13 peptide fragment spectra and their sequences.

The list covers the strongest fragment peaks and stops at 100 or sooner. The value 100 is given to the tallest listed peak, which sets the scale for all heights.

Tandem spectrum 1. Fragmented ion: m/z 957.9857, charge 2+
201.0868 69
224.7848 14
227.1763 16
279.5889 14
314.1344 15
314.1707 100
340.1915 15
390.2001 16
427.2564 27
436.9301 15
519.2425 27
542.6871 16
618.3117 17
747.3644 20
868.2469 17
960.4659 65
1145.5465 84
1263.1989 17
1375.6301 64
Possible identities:
* AEILLTEGQGGVEVEEGGK (very strong, 99%)
Elemental formula: C81H135N21O32; Precursor error: -0.7 ppm; Matched intensity: 77%; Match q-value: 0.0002
Matched peaks:
- y4, 390.2001
- y5, 519.2425
- y6, 618.3117
- y10, 960.4659
- y12, 1145.5465
- y14, 1375.6301
- b2, 201.0868
- b3, 314.1707
- b4, 427.2564
- IL internal, 227.1763

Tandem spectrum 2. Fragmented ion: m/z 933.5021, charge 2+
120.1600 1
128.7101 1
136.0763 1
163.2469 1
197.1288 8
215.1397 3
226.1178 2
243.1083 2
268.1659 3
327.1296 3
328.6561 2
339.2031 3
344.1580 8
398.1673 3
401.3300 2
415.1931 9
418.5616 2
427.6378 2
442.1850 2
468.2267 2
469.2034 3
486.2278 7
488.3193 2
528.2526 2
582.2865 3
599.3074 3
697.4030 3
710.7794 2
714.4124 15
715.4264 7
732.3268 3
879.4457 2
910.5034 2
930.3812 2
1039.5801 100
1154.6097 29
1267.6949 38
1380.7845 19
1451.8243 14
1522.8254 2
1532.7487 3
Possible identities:
* TNQAAIIDPVEPETVLR (very strong, 99%)
Elemental formula: C81H136N22O28; Precursor error: +0.1 ppm; Matched intensity: 84%; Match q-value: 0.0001
Matched peaks:
- y4, 488.3193
- y6, 714.4124
- y9, 1039.5801
- y10, 1154.6097
- y11, 1267.6949
- y12, 1380.7845
- y13, 1451.8243
- y14, 1522.8254
- b3, 344.1580
- b4, 415.1931
- b5, 486.2278
- b6, 599.3074
- b3-17, 327.1296
- b4-17, 398.1673
- b5-18, 468.2267
- b5-17, 469.2034
- b6-17, 582.2865
- PV internal, 197.1288
- NQ internal, 243.1083

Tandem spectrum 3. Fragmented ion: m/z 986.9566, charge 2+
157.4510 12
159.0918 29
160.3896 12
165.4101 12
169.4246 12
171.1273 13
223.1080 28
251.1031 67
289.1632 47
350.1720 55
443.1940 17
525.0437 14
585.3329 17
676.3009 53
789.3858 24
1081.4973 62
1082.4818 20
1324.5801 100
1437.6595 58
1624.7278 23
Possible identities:
* SYVWLDQYEISQGDNR (very strong, 99%)
Elemental formula: C87H125N23O30; Precursor error: +1.2 ppm; Matched intensity: 77%; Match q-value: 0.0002
Matched peaks:
- y2, 289.1632
- y6, 676.3009
- y7, 789.3858
- y9, 1081.4973
- y11, 1324.5801
- y12, 1437.6595
- b2, 251.1031
- b3, 350.1720
- a2, 223.1080
- Imm-W, 159.0918

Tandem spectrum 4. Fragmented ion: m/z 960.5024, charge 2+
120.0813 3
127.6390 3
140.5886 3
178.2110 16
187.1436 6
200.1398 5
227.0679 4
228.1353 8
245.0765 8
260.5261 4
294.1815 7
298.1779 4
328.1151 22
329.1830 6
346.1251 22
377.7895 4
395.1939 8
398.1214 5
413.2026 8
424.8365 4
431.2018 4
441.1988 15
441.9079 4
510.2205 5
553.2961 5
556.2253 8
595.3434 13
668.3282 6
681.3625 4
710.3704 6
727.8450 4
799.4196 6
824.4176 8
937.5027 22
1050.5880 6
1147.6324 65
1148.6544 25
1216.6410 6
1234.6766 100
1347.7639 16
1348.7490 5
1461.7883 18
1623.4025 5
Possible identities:
* EDTLNISPILNDTSIFK (very strong, 99%)
Elemental formula: C85H138N20O30; Precursor error: +0.8 ppm; Matched intensity: 75%; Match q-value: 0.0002
Matched peaks:
- y2, 294.1815
- y5, 595.3434
- y6, 710.3704
- y7, 824.4176
- y8, 937.5027
- y9, 1050.5880
- y10, 1147.6324
- y11, 1234.6766
- y12, 1347.7639
- y13, 1461.7883
- b2, 245.0765
- b3, 346.1251
- y11-18, 1216.6410
- b2-18, 227.0679
- b3-18, 328.1151
- b4-18, 441.1988
- b5-17, 556.2253
- b6-18, 668.3282
- LN-28 internal, 200.1398
- LN internal, 228.1353
- ISP internal, 298.1779
- TLN internal, 329.1830
- PILND internal, 553.2961
- Imm-F, 120.0813

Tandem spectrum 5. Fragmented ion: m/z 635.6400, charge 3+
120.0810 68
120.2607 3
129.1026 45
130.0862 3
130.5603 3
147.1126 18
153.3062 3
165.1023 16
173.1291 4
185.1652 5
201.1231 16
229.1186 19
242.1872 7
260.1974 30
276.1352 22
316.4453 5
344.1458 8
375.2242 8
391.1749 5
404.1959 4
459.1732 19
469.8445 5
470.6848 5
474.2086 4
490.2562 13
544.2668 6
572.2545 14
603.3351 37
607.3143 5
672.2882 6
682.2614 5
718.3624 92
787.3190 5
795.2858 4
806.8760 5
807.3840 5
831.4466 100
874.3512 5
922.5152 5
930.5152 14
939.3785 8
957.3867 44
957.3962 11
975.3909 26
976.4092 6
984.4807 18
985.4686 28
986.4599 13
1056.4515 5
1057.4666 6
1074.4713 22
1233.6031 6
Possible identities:
* FQQMHDSTVIDLDDLK (very strong, 99%)
Elemental formula: C82H129N21O29S; Precursor error: -0.2 ppm; Matched intensity: 77%; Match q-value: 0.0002
Matched peaks:
- y1, 147.1126
- y2, 260.1974
- y3, 375.2242
- y4, 490.2562
- y5, 603.3351
- y6, 718.3624
- y7, 831.4466
- y8, 930.5152
- b2, 276.1352
- b3, 404.1959
- b5, 672.2882
- b6, 787.3190
- b7, 874.3512
- b8, 975.3909
- b9, 1074.4713
- y1-18, 129.1026
- y1-17, 130.0862
- y2-18, 242.1872
- y14-17^2, 806.8760
- b8-18, 957.3867
- b9-18, 1056.4515
- TV-28 internal, 173.1291
- TV internal, 201.1231
- ID internal, 229.1186
- DLD internal, 344.1458
- DLDD internal, 459.1732
- Imm-F, 120.0810
- y14-17^2 isotope, 807.3840

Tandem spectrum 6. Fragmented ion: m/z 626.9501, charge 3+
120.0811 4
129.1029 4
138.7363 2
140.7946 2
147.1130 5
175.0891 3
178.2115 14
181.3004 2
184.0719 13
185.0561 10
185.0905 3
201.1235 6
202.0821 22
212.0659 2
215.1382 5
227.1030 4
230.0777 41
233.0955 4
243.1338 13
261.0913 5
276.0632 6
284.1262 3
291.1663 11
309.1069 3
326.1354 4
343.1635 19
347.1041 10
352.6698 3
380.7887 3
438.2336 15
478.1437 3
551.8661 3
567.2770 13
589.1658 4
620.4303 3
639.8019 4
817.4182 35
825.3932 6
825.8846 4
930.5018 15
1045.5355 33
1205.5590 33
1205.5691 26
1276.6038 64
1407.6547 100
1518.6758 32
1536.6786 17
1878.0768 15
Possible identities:
* NDLEMAC(+57.02)DILHEFGSK (very strong, 99%)
Elemental formula: C79H123N21O28S2; Precursor error: -0.2 ppm; Matched intensity: 81%; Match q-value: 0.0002
Matched peaks:
- y1, 147.1130
- y3, 291.1663
- y4, 438.2336
- y5, 567.2770
- y6^2, 352.6698
- y7, 817.4182
- y8, 930.5018
- y9, 1045.5355
- y10, 1205.5590
- y11, 1276.6038
- y12, 1407.6547
- y13, 1536.6786
- y14^2, 825.3932
- b2, 230.0777
- b3, 343.1635
- y1-18, 129.1029
- y13-18, 1518.6758
- b2-18, 212.0659
- b3-17, 326.1354
- a2, 202.0821
- LE-28 internal, 215.1382
- EM-28 internal, 233.0955
- LE internal, 243.1338
- EM internal, 261.0913
- C(+57.02)D internal, 276.0632
- AC(+57.02)D internal, 347.1041
- MAC(+57.02)D internal, 478.1437
- Imm-F, 120.0811

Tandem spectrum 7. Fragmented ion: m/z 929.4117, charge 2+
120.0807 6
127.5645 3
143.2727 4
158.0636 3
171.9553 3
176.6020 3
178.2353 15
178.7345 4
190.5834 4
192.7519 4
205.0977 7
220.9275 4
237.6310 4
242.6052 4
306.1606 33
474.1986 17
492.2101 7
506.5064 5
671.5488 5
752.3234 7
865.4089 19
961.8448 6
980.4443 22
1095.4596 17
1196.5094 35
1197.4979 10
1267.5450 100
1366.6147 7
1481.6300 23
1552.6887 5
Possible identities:
* FGTADVATDDLTTEDMR (very strong, 99%)
Elemental formula: C76H120N20O32S; Precursor error: -0.5 ppm; Matched intensity: 79%; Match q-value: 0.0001
Matched peaks:
- y2, 306.1606
- y6, 752.3234
- y7, 865.4089
- y8, 980.4443
- y9, 1095.4596
- y10, 1196.5094
- y11, 1267.5450
- y12, 1366.6147
- y13, 1481.6300
- b2, 205.0977
- b5, 492.2101
- b15, 1552.6887
- b5-18, 474.1986
- Imm-F, 120.0807

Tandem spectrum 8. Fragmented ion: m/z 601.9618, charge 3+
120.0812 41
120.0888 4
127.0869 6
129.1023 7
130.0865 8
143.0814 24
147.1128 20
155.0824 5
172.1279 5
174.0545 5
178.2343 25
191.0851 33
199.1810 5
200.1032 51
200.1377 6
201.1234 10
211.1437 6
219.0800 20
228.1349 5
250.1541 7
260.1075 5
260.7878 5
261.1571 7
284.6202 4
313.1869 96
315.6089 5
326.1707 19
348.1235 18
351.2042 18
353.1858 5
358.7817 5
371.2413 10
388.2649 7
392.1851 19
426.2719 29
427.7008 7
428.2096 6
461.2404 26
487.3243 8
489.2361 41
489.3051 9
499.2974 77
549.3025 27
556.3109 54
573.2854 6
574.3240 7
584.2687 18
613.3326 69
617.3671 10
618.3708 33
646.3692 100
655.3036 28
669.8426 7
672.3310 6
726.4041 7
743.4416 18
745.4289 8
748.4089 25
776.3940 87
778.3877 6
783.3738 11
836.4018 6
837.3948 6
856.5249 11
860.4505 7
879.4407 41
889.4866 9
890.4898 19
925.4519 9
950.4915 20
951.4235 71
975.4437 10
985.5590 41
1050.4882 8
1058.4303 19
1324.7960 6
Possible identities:
* NPDGSLAQAAMMQSALAK (strong, 90%)
Elemental formula: C74H126N22O26S2; Precursor error: -1.1 ppm; Matched intensity: 15%; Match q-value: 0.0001
Matched peaks:
- y1, 147.1128
- y5, 489.3051
- y6, 617.3671
- y7, 748.4089
- y8, 879.4407
- y9, 950.4915
- b6, 584.2687
- b7, 655.3036
- b8, 783.3738
- b10, 925.4519
- y1-18, 129.1023
- y1-17, 130.0865
- y2-17, 201.1234
- b9-18, 836.4018
- b9-17, 837.3948

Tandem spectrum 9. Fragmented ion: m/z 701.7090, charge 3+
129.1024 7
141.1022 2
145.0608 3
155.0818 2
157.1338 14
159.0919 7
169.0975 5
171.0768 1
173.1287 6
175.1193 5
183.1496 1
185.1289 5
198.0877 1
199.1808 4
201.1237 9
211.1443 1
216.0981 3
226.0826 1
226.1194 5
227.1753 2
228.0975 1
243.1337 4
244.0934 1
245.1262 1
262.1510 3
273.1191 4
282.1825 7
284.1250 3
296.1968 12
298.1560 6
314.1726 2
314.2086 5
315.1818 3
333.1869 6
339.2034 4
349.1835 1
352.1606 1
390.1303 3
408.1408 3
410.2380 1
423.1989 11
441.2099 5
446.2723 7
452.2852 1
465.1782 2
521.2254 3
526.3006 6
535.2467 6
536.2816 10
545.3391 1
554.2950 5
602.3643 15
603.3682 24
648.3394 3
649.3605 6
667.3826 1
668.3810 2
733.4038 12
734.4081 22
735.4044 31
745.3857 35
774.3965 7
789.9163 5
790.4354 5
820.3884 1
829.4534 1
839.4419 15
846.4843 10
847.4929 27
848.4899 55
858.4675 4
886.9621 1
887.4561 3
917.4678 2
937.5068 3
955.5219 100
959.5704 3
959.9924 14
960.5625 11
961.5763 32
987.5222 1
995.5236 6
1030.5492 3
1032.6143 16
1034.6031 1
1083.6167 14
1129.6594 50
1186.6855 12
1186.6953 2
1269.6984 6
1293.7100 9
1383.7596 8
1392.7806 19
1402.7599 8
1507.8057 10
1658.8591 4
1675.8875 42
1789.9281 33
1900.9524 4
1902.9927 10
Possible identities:
* LSLLEYDWKPLPLGESSR (very strong, 99%)
Elemental formula: C97H151N23O29; Precursor error: +0.2 ppm; Matched intensity: 31%; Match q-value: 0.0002
Matched peaks:
- y1, 175.1193
- y2, 262.1510
- y3, 349.1835
- y5, 535.2467
- y7, 745.3857
- y8, 858.4675
- y9, 955.5219
- y10, 1083.6167
- y11, 1269.6984
- y13^2, 774.3965
- y15, 1789.9281
- y16, 1902.9927
- y17^2, 995.5236
- b2, 201.1237
- b3, 314.2086
- y2-17, 245.1262
- y9-18, 937.5068
- b3-18, 296.1968
- a2, 173.1287
- EYD-18 internal, 390.1303
- EYD internal, 408.1408
- YDW internal, 465.1782
- LEYD internal, 521.2254
- Imm-W, 159.0919

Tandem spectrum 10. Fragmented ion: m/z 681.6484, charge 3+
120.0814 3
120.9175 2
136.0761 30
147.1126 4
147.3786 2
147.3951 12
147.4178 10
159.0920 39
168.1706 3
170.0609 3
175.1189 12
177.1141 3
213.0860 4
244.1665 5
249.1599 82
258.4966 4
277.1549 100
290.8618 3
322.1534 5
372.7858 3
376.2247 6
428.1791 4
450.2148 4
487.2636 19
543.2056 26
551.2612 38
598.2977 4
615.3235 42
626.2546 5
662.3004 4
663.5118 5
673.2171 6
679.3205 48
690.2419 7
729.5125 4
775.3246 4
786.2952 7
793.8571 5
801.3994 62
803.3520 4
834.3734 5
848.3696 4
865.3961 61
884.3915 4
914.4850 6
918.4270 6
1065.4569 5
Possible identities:
* YLVPDTNDM(+15.99)IWQTQM(+15.99)R (very strong, 99%)
Elemental formula: C88H135N23O29S2; Precursor error: -0.2 ppm; Matched intensity: 86%; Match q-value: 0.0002
Matched peaks:
- y1, 175.1189
- y2, 322.1534
- y3, 450.2148
- y4, 551.2612
- y5, 679.3205
- y6, 865.3961
- y13^2, 834.3734
- b2, 277.1549
- b3, 376.2247
- b8, 918.4270
- b9, 1065.4569
- y4-64, 487.2636
- y5-64, 615.3235
- y5-17, 662.3004
- y6-64, 801.3994
- y6-17, 848.3696
- y7-64, 914.4850
- a2, 249.1599
- PD internal, 213.0860
- PDTN internal, 428.1791
- PDTND internal, 543.2056
- PDTNDM(+15.99) internal, 690.2419
- Imm-Y, 136.0761
- Imm-W, 159.0920

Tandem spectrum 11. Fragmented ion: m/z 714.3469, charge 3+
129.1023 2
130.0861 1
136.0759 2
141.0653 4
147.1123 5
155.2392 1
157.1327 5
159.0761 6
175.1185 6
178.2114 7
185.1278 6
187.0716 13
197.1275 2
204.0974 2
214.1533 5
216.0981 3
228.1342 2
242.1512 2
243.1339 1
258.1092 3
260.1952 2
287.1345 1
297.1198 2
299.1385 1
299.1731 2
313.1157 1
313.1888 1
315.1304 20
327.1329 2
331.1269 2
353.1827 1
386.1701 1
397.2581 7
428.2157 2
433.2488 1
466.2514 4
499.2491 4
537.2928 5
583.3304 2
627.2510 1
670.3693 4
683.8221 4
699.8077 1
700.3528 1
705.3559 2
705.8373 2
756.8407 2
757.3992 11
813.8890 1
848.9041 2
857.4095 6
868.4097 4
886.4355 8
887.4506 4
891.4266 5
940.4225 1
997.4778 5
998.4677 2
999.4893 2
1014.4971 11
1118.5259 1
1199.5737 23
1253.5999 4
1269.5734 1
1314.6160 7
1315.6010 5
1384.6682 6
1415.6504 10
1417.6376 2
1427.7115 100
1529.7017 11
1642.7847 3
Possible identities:
* GEQIAINTDGQQESSWHIK (very strong, 99%)
Elemental formula: C91H141N27O33; Precursor error: +0.2 ppm; Matched intensity: 53%; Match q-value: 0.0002
Matched peaks:
- y1, 147.1123
- y2, 260.1952
- y3, 397.2581
- y4, 583.3304
- y5, 670.3693
- y6, 757.3992
- y7, 886.4355
- y8, 1014.4971
- y10, 1199.5737
- y11, 1314.6160
- y12, 1415.6504
- y13, 1529.7017
- y14, 1642.7847
- y15^2, 857.4095
- b2, 187.0716
- b3, 315.1304
- b4, 428.2157
- b5, 499.2491
- b10, 999.4893
- y1-18, 129.1023
- y1-17, 130.0861
- y8-17, 997.4778
- y12-17^2, 699.8077
- y13-17^2, 756.8407
- y15-17^2, 848.9041
- b3-18, 297.1198
- a2, 159.0761
- a3, 287.1345
- IA-28 internal, 157.1327
- IA internal, 185.1278
- QI-28 internal, 214.1533
- NT internal, 216.0981
- IN internal, 228.1342
- QI internal, 242.1512
- EQ internal, 258.1092
- AIN internal, 299.1731
- NTD-18 internal, 313.1157
- QIA internal, 313.1888
- NTD internal, 331.1269
- QQE internal, 386.1701

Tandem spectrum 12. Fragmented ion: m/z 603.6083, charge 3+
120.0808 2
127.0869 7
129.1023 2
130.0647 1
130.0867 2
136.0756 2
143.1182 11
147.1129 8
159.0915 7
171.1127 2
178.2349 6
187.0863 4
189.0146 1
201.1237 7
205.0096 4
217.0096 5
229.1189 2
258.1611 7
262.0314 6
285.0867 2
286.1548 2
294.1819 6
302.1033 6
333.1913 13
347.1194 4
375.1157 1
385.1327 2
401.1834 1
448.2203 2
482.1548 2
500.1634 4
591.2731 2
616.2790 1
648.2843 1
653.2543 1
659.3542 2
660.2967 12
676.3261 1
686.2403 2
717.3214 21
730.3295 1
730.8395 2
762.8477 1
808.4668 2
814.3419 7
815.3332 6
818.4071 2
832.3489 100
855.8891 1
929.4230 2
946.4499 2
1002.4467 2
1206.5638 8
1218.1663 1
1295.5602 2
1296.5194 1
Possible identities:
* VWDLDSM(+15.99)QC(+57.02)QHVFK (strong, 90%)
Elemental formula: C79H117N21O24S2; Precursor error: +0.5 ppm; Matched intensity: 15%; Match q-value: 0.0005
Matched peaks:
- y1, 147.1129
- y2, 294.1819
- y6, 818.4071
- y7, 946.4499
- y10, 1295.5602
- y10^2, 648.2843
- b2, 286.1548
- b3, 401.1834
- y1-18, 129.1023
- y1-17, 130.0867
- y7-17, 929.4230
- y10-64^2, 616.2790
- a2, 258.1611
- Imm-F, 120.0808
- Imm-W, 159.0915

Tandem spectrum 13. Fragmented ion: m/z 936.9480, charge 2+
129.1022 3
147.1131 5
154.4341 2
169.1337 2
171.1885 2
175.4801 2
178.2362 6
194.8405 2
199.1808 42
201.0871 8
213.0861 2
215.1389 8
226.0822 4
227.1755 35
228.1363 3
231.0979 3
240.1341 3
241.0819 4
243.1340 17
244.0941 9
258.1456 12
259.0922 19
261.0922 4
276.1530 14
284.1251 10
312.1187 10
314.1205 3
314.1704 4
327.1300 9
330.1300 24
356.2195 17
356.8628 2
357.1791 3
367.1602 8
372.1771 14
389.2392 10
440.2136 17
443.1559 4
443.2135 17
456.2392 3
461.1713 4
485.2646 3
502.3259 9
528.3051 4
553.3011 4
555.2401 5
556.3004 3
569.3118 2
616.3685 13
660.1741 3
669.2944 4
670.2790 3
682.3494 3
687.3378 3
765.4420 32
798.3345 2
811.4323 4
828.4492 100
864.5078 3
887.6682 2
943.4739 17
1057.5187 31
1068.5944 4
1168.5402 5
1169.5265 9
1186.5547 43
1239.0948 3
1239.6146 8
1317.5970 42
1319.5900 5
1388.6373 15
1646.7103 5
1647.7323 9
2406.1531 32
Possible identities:
* ILEEAMENDPDNLIEK (very strong, 99%)
Elemental formula: C79H129N19O31S; Precursor error: -0.4 ppm; Matched intensity: 78%; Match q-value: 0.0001
Matched peaks:
- y1, 147.1131
- y2, 276.1530
- y3, 389.2392
- y4, 502.3259
- y5, 616.3685
- y7, 828.4492
- y8, 943.4739
- y9, 1057.5187
- y10, 1186.5547
- y11, 1317.5970
- y12, 1388.6373
- y14, 1646.7103
- b2, 227.1755
- b3, 356.2195
- b4, 485.2646
- b5, 556.3004
- b6, 687.3378
- y1-18, 129.1022
- y2-18, 258.1456
- y7-17, 811.4323
- y10-18, 1168.5402
- y10-17, 1169.5265
- a2, 199.1808
- a5, 528.3051
- EA internal, 201.0871
- DP internal, 213.0861
- LE-28 internal, 215.1389
- EN-18 internal, 226.0822
- NL internal, 228.1363
- EE-28 internal, 231.0979
- EE-18 internal, 241.0819
- LE internal, 243.1340
- EN internal, 244.0941
- EE internal, 259.0922
- ME internal, 261.0922
- EEA-18 internal, 312.1187
- NDP internal, 327.1300
- EEA internal, 330.1300
- LEE internal, 372.1771
- PDNL internal, 440.2136
- LEEA internal, 443.2135
- EEAM internal, 461.1713
- PDNLI internal, 553.3011

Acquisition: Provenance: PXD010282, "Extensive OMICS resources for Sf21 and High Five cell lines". Species listed for the study: Spodoptera frugiperda and Trichoplusia ni. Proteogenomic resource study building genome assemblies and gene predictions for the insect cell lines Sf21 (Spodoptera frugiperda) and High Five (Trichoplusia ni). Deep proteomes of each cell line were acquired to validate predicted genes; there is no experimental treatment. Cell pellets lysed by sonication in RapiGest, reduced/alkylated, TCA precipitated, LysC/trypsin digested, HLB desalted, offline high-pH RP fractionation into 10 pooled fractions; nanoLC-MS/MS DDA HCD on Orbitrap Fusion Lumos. Digestion was done with trypsin. Multiply charged fragments may be listed at their singly charged m/z, since the data were charge-deconvoluted.